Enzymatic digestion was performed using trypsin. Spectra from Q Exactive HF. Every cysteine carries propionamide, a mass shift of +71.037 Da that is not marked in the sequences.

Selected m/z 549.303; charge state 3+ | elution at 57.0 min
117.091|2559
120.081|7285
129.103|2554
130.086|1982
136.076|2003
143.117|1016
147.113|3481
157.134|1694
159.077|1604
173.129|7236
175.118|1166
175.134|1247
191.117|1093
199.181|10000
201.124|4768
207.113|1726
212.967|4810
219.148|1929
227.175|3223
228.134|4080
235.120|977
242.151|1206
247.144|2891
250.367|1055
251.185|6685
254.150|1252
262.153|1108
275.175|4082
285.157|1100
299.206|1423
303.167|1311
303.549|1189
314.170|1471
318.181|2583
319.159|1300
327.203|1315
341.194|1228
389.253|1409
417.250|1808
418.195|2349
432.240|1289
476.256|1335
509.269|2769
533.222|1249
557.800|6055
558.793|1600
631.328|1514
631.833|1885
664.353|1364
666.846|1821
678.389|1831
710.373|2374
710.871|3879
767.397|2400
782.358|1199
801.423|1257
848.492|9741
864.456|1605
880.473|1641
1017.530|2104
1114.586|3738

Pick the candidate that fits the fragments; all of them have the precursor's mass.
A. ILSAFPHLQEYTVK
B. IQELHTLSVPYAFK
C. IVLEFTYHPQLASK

A
The number of matched b and y ions is 11 for A, 2 for B and 1 for C.

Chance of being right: 99%
Ions assigned: 147.113 y1, 767.397 y6, 880.473 y7, 1017.530 y8, 509.269 y8++, 1114.586 y9, 557.800 y9++, 631.328 y10++, 666.846 y11++, 710.373 y12++, 227.175 b2, 129.103 y1-H2O, 130.086 y1-NH3, 199.181 a2, 120.081 Imm-F, 136.076 Imm-Y, 631.833 y10++ 13C, 710.871 y12++ 13C